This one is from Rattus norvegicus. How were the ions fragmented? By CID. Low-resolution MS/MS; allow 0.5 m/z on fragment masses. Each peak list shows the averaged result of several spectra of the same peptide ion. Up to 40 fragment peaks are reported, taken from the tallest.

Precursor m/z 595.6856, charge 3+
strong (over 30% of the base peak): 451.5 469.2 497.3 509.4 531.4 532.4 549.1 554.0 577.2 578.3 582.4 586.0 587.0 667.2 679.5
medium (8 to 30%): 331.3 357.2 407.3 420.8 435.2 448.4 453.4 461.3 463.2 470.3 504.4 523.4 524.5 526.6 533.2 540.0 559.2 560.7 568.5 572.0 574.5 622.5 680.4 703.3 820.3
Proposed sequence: VHIVGAFVVALGVAAAYK (confident, 99%)
Mods: none
Matched intensity: 30%
Cleavages seen: 7 of 17
From protein: Cytochrome c oxidase subunit 6C-2 (Cox6c2, P11951)
Order not shown by the fragments: V1-F7, V8-A10, A16-Y17
Interpreted peaks: 497.3 (b10++) | 523.4 (y5) | 531.4 (y11++) | 554.0 (b11++) | 582.4 (b12++) | 622.5 (y6) | 679.5 (y7) | 680.4 (y7 iso1) | 703.3 (b15++) | 820.3 (b17++)